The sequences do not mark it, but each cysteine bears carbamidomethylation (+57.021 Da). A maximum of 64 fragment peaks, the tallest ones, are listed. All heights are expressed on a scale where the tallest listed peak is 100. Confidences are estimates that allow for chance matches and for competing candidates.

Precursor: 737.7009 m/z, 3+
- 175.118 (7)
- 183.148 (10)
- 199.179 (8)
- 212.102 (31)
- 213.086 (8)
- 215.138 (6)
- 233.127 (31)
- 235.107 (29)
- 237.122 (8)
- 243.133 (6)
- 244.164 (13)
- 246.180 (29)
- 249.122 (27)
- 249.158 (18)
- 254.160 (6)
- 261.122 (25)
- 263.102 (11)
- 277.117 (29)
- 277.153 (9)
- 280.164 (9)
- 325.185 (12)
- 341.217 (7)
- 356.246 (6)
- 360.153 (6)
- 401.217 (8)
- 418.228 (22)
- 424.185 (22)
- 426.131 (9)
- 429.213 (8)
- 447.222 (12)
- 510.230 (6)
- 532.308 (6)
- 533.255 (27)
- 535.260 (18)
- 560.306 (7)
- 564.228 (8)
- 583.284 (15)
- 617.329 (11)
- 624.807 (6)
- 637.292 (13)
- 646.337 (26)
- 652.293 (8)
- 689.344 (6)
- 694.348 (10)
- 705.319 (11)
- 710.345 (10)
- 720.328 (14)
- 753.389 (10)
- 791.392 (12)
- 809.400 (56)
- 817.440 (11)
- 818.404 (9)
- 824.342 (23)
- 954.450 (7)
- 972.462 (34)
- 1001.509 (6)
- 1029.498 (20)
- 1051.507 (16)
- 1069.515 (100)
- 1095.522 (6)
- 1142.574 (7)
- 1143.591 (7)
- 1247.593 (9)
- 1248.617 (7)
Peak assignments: 246.18 = y2 +VK, 418.23 = y4 +GD, 533.26 = y5 +D, 646.34 = y6 +I, 809.40 = y7 +Y, 972.46 = y8 +Y, 1069.52 = y9 +P, 535.26 = y9^2, 277.12 = b2 +FE, 447.22 = b4 +LG, 560.31 = b5 +L, 818.40 = b7 +E(-18.01)F, 1029.50 = b9 +PN, 1142.57 = b10 +L, 791.39 = y7-H2O, 954.45 = y8-H2O, 1051.51 = y9-H2O, 583.28 = y10-NH3^2, 429.21 = b4-H2O, 249.12 = a2, 532.31 = a5, 1001.51 = a9, 212.10 = PN internal, 215.14 = EL-CO internal, 233.13 = PY-CO internal, 243.13 = EL internal, 249.16 = YI-CO internal, 261.12 = PY internal, 277.15 = YI internal, 325.19 = PNL internal, 424.19 = PYY internal, 652.29 = PYYID internal
Plausible peptides: {"FELGLE(-18.01)FPNLPYYIDGDVK": 0.60, "other": 0.40}

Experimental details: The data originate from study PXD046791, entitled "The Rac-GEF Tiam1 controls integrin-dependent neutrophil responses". organism=Mus musculus. The study asks how the Rac-GEF Tiam1 controls neutrophil adhesion, migration and effector responses. Proteins binding nucleotide-free GST-Rac1-G15A were pulled down from fMLP-stimulated wild type and Tiam1 knockout mouse neutrophils and identified by mass spectrometry. Experimental condition: material: neutrophils; treatment: fMLP; bait GST-Rac1-G15A; extract: GST-Rac1-G15A pull-down, high-pH reversed-phase fractions. The protease used was trypsin. The fragmentation method was HCD, and the measurements were made on Orbitrap Fusion Lumos.